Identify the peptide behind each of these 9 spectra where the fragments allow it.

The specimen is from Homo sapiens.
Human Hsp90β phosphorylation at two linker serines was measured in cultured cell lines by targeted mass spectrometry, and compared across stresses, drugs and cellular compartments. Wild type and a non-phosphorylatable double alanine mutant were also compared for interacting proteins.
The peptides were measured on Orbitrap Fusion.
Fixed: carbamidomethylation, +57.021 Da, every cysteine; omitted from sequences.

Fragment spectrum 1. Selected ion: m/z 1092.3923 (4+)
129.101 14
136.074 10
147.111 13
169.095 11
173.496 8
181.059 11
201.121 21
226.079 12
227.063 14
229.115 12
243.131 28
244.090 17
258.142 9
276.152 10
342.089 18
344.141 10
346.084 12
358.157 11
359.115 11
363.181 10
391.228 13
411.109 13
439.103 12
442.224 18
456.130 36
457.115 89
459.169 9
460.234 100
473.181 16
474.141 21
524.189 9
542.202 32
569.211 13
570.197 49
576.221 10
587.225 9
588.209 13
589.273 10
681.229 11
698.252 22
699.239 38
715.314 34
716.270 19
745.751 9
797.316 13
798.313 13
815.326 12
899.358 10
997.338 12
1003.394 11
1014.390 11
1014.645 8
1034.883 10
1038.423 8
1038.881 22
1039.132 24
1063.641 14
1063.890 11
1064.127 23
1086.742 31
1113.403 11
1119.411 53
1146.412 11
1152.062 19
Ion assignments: no assignments
Assignment: no peptide assigned

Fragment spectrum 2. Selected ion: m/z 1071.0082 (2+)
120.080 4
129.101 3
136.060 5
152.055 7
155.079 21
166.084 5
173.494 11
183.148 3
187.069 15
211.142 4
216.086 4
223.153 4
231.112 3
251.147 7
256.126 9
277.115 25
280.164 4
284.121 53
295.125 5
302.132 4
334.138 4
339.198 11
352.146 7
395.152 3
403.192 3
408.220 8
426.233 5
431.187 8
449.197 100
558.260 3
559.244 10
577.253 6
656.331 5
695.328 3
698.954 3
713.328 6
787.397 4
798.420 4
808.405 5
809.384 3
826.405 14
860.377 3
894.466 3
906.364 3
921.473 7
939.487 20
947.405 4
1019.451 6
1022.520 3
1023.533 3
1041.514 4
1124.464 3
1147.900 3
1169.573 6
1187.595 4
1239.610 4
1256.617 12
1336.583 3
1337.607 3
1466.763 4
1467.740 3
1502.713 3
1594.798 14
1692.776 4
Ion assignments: {"y1+": 166.084, "y2+": 295.125, "y3+": 352.146, "y4+": 449.197, "y5+": 577.253, "y7+": 787.397, "b2+": 251.147, "b7+": 713.328, "b8+": 826.405, "b9+": 939.487, "b11+": 1187.595, "b15+": 1692.776, "y2-H2O+": 277.115, "y3-H2O+": 334.138, "y4-H2O+": 431.187, "y5-H2O+": 559.244, "b7-H2O+": 695.328, "b8-H2O+": 808.405, "b8-NH3+": 809.384, "b9-H2O+": 921.473, "b10-H2O+": 1022.520, "b12-H3PO4+": 1256.617, "b12-H2O+": 1336.583, "b14-H3PO4+": 1466.763, "b15-H3PO4+": 1594.798, "a2+": 223.153, "a8+": 798.420, "internal PG": 155.079, "internal PL-CO": 183.148, "internal GE": 187.069, "internal PL": 211.142, "internal PGE": 284.121, "internal PLQ": 339.198, "immonium F": 120.080, "b10-H2O+ 13C": 1023.533, "b12-H2O+ 13C": 1337.607}
Assignment: HISFGGNLITFS[Phospho]PLQPGEF
How sure: fairly high
PTMs: phosphorylation on S12; Chemical formula: C97H142N23O30P; Theoretical neutral mass: 2140.0031 Da; Error: -0.6 ppm; Backbone bonds with an ion: 11 of 18; Protein match: Disks large-associated protein 5 (DLGAP5, Q15398); Species: Homo sapiens

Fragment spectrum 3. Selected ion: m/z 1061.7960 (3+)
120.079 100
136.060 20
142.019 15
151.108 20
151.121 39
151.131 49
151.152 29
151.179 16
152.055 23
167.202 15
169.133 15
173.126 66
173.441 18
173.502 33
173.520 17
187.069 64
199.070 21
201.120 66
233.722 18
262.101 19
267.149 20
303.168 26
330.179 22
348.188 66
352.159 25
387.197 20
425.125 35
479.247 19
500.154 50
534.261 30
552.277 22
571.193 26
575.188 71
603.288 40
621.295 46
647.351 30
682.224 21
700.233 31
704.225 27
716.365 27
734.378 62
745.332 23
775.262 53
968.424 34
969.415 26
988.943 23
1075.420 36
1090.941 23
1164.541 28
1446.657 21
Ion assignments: no assignments
Assignment: unassigned

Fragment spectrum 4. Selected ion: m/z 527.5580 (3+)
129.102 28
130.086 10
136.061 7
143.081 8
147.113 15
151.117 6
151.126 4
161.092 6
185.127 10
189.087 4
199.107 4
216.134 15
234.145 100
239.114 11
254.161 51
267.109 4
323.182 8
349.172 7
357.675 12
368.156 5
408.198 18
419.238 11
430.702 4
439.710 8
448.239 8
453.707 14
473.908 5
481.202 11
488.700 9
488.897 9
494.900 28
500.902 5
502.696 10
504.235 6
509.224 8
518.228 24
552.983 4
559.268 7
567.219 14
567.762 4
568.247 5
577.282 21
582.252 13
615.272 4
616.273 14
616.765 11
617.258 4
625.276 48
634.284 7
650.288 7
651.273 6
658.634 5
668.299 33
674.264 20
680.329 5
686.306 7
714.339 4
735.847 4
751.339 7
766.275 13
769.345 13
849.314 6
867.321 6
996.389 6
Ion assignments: {"y1+": 147.113, "y2+": 234.145, "y3+": 349.172, "y4+": 448.239, "y5+": 577.282, "y6+": 714.339, "y6++": 357.675, "y7++": 408.198, "b2+": 254.161, "b6+": 766.275, "b7+": 867.321, "b8++": 502.696, "b9++": 567.219, "b11++": 674.264, "y1-H2O+": 129.102, "y1-NH3+": 130.086, "y2-H2O+": 216.134, "y5-H2O+": 559.268, "y11-H3PO4++": 615.272, "b3-H3PO4+": 323.182, "b6-H3PO4+": 668.299, "b7-H3PO4+": 769.345, "b7-H2O+": 849.314, "b8-H3PO4++": 453.707, "b9-H3PO4++": 518.228, "b10-H3PO4++": 567.762, "b11-H3PO4++": 625.276, "precursor-H3PO4+++": 494.900, "internal TH": 239.114, "internal HE": 267.109, "internal THE": 368.156, "internal HEVD": 481.202}
Assignment: RPS[Phospho]TEDTHEVDSK
How sure: fairly high
Runners-up: RPST[Phospho]EDTHEVDSK (very low)
Too few site-determining ions to place the modification firmly.
PTMs: phosphorylation on S3; Chemical formula: C60H98N19O29P; Theoretical neutral mass: 1579.6515 Da; Error: +0.4 ppm; Backbone bonds with an ion: 8 of 12; Protein match: Transient receptor potential cation channel subfamily M member 7 (TRPM7, Q96QT4); Species: Homo sapiens

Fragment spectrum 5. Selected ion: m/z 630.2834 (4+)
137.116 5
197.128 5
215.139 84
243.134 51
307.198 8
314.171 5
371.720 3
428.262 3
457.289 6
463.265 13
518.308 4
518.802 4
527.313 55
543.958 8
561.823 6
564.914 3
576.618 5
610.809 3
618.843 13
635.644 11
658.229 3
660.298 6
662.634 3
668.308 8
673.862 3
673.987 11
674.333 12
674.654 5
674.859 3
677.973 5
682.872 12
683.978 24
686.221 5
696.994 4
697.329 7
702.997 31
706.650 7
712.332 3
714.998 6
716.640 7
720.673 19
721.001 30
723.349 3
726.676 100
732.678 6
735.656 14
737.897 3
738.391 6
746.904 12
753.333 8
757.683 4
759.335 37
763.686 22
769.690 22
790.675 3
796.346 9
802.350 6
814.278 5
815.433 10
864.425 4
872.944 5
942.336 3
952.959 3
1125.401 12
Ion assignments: {"y4+": 457.289, "y5++": 307.198, "y6++": 371.720, "y7++": 428.262, "y9++": 527.313, "y10++": 610.809, "y14++": 864.425, "y14+++": 576.618, "y16+++": 668.308, "y17+++": 706.650, "y18+++": 735.656, "y19+++": 759.335, "y20+++": 802.350, "b2+": 243.134, "b3+": 314.171, "y9-H2O++": 518.308, "y9-NH3++": 518.802, "y10-H3PO4++": 561.823, "y11-H3PO4++": 618.843, "y12-H3PO4++": 682.872, "y12-NH3++": 723.349, "y13-H3PO4++": 746.904, "y14-H3PO4++": 815.433, "y15-H3PO4++": 872.944, "y16-H3PO4++": 952.959, "a2+": 215.139}
Assignment: LEASDCDHQQNS[Phospho]PTLERPGRK
How sure: high
PTMs: phosphorylation on S12; Chemical formula: C98H161N34O40PS; Theoretical neutral mass: 2517.1068 Da; Error: -0.9 ppm; Backbone bonds with an ion: 12 of 20; Protein match: Nicotinamide/nicotinic acid mononucleotide adenylyltransferase 1 (NMNAT1, Q9HAN9); Species: Homo sapiens

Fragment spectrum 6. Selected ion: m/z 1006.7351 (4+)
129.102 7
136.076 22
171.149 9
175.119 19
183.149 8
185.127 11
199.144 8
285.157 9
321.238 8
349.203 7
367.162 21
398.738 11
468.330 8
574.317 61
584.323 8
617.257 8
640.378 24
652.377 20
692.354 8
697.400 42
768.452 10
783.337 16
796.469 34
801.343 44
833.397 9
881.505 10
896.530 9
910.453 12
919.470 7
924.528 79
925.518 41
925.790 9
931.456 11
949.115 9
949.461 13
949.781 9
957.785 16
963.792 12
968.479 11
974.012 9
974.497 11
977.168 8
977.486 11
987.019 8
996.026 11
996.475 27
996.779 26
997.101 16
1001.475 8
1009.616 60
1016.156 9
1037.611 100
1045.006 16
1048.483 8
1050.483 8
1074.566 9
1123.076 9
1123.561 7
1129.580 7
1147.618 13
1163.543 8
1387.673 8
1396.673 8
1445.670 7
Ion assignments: no assignments
Assignment: unidentified

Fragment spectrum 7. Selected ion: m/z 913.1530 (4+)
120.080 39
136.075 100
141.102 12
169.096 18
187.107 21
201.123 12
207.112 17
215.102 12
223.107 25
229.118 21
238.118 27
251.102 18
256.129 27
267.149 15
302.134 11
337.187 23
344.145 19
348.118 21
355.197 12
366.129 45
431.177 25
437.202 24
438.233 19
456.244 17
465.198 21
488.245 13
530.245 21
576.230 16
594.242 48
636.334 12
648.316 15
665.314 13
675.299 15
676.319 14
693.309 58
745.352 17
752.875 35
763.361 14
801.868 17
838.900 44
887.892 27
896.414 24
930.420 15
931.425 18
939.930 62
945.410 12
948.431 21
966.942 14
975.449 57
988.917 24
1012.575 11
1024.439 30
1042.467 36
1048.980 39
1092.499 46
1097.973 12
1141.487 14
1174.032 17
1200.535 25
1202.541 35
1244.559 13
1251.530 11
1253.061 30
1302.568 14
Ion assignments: {"y13++": 801.868, "y15++": 887.892, "y16++": 945.410, "y17++": 988.917, "y18++": 1024.439, "y19++": 1097.973, "y20++": 1141.487, "y22++": 1251.530, "b2+": 251.102, "b3+": 366.129, "b4+": 465.198, "b5+": 594.242, "b6+": 693.309, "b9+": 948.431, "y5-H3PO4+": 636.334, "y8-H3PO4+": 1012.575, "y13-H3PO4++": 752.875, "y15-H3PO4++": 838.900, "y16-H3PO4++": 896.414, "y17-H3PO4++": 939.930, "y18-H3PO4++": 975.449, "y19-H3PO4++": 1048.980, "y20-H3PO4++": 1092.499, "y21-H3PO4++": 1174.032, "y22-H3PO4++": 1202.541, "y23-H3PO4++": 1253.061, "b3-H2O+": 348.118, "b5-H2O+": 576.230, "b6-H2O+": 675.299, "a2+": 223.107, "a4+": 437.202, "a6+": 665.314, "internal PA-CO": 141.102, "internal PA": 169.096, "internal SV": 187.107, "internal VT": 201.123, "internal DV": 215.102, "internal VE": 229.118, "internal PAS-H2O": 238.118, "internal PAS": 256.129, "internal SDV": 302.134, "internal DVE": 344.145, "internal VPAS": 355.197, "internal SDVE": 431.177, "internal PASVT": 456.244, "immonium F": 120.080, "immonium Y": 136.075}
Assignment: YSDVEVPASVTGYSFASDGDSGTCSPLR[Label:13C(6)15N(4)]HS[Phospho]FQK[Label:13C(6)15N(2)]
How sure: medium
Runners-up: YSDVEVPASVTGYSFASDGDSGTCS[Phospho]PLR[Label:13C(6)15N(4)]HSFQK[Label:13C(6)15N(2)] (very low); YSDVEVPASVTGYSFASDGDS[Phospho]GTCSPLR[Label:13C(6)15N(4)]HSFQK[Label:13C(6)15N(2)] (very low)
Too few site-determining ions to place the modification firmly.
Protein match: Alpha-adducin (ADD1, P35611); Species: Homo sapiens

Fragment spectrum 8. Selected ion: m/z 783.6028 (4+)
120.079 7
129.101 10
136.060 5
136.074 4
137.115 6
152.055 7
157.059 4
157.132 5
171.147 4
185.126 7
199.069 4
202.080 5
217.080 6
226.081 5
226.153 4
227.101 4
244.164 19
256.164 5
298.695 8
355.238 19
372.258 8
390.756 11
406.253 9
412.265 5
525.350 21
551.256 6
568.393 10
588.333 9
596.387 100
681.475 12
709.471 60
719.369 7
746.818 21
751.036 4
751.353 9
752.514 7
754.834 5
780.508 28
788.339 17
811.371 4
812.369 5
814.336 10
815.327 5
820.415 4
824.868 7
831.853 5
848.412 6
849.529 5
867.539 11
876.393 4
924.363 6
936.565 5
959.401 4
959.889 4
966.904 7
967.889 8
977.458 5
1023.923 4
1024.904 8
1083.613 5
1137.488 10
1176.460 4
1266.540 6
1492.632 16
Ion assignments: {"y2+": 244.164, "y3+": 372.258, "y5+": 588.333, "y6+": 719.369, "y7+": 848.412, "y8+": 977.458, "y9+": 1137.488, "y10+": 1266.540, "y12+": 1492.632, "y12++": 746.818, "y15++": 924.363, "y16++": 967.889, "y17++": 1024.904, "y20++": 1176.460, "b4+": 412.265, "b5+": 525.350, "b6+": 596.387, "b6++": 298.695, "b7+": 709.471, "b7++": 355.238, "b8+": 780.508, "b8++": 390.756, "b9+": 867.539, "b11+": 1083.613, "y1-H2O+": 129.101, "y2-H2O+": 226.153, "y13-H3PO4++": 788.339, "y14-H3PO4++": 831.853, "b9-H2O+": 849.529, "b10-H2O+": 936.565, "b16-H2O++": 811.371, "a6+": 568.393, "a7+": 681.475, "a8+": 752.514, "internal LA-CO": 157.132, "internal LA": 185.126, "internal SE-H2O": 199.069, "internal NS": 202.080, "internal SE": 217.080, "internal PE": 227.101, "internal LAA": 256.164}
Assignment: RLAALALASSENSSST[Phospho]PEECEEMSEKPK
How sure: fairly high
Runners-up: RLAALALASSENSSS[Phospho]TPEECEEMSEKPK (very low)
Too few site-determining ions to place the modification firmly.
PTMs: phosphorylation on T16; Chemical formula: C124H208N35O53PS2; Theoretical neutral mass: 3130.3836 Da; Error: -0.5 ppm; Backbone bonds with an ion: 18 of 27; Protein match: Nucleolar protein 56 (NOP56, O00567); Species: Homo sapiens

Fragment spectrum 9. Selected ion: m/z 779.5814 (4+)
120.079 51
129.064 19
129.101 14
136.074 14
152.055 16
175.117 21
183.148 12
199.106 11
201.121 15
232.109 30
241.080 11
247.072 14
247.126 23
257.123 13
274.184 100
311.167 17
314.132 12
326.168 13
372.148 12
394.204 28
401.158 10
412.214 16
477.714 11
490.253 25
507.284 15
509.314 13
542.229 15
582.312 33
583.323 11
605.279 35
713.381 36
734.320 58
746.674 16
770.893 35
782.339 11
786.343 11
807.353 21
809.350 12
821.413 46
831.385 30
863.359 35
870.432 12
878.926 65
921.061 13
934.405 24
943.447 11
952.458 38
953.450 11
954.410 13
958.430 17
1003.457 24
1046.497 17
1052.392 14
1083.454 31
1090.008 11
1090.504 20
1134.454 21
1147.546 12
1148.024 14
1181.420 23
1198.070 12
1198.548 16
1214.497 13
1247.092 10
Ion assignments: no assignments
Assignment: unknown